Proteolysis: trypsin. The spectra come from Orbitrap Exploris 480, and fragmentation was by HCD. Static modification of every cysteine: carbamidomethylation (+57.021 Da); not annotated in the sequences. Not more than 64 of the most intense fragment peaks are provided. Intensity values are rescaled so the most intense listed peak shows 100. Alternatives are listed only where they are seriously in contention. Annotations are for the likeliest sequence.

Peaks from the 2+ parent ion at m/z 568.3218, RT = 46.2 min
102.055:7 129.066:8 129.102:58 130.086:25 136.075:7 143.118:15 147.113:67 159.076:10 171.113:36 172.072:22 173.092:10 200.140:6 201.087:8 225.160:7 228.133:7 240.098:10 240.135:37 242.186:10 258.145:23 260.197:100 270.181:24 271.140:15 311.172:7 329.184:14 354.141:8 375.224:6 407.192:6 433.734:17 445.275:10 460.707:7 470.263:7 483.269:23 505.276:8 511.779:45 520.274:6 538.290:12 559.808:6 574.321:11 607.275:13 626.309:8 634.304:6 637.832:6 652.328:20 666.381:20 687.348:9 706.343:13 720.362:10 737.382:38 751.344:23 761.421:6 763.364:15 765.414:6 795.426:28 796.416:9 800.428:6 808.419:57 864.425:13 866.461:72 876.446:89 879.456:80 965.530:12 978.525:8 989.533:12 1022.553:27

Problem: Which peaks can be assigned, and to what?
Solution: 147.113 -> y1 | 260.197 -> y2 | 375.224 -> y3 | 538.290 -> y4 | 666.381 -> y5 | 795.426 -> y6 | 866.461 -> y7 | 433.734 -> y7^2 | 965.530 -> y8 | 483.269 -> y8^2 | 1022.553 -> y9 | 511.779 -> y9^2 | 171.113 -> b2 | 270.181 -> b3 | 470.263 -> b5 | 761.421 -> b7 | 876.446 -> b8 | 989.533 -> b9 | 129.102 -> y1-18 | 130.086 -> y1-17 | 520.274 -> y4-18 | 143.118 -> a2 | 242.186 -> a3 | 559.808 -> precursor-17^2 | 173.092 -> int AE-28 | 201.087 -> int AE | 228.133 -> int GVA | 407.192 -> int KYD | 102.055 -> Imm-E | 136.075 -> Imm-Y

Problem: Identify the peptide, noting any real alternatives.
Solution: LGVAEKYDIK (high)
Probably co-isolated: ASVAAYEAQVK [z=2] - 159.076 -> b2 | 258.145 -> b3 | 329.184 -> b4 | 445.275 -> y4 | 574.321 -> y5 | 737.382 -> y6 | 763.364 -> b8 | 808.419 -> y7 | 879.456 -> y8 | 978.525 -> y9